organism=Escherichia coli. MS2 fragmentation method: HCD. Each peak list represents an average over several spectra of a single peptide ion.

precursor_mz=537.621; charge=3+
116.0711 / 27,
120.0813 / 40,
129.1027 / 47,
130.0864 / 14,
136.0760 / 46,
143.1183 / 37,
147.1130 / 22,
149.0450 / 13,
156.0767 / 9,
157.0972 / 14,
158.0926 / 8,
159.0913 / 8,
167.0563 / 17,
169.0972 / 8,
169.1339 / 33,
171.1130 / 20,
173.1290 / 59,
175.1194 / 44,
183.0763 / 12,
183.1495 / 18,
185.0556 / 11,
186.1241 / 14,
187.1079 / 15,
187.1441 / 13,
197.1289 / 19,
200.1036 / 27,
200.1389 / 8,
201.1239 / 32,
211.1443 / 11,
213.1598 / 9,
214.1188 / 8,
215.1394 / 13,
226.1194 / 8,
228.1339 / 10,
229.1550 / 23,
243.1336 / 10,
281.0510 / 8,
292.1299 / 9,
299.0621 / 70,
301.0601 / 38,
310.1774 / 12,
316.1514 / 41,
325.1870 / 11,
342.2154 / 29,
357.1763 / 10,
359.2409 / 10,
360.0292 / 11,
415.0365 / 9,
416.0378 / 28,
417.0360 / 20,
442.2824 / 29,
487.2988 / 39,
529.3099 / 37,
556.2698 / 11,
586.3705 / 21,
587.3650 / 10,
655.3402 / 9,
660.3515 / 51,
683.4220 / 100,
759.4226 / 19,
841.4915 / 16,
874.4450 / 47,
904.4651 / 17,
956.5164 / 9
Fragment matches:
y1 +R	175.1194
y3 +AL	359.2409
y4 +Q	487.2988
y5 +V	586.3705
y6 +P	683.4220
y6^2+	342.2154
y8 +SA	841.4915
y9 +D	956.5164
b2 +AQ	200.1036
b5 +LEN	556.2698
b6 +V	655.3402
y1-17	158.0926
b2-17	183.0763
int(PVQ)	325.1870
int(LEN)	357.1763
y5 isotope	587.3650
Proposed peptide: AQLENVDSAPVQALR
Posterior probability: 99%
Other contenders: none in contention
Modifications: none | Formula: C68H115N21O24 | Cleavages seen: 9 of 14 | Residues the ladder does not order: A1-Q2, L3-N5, S8-A9, A13-L14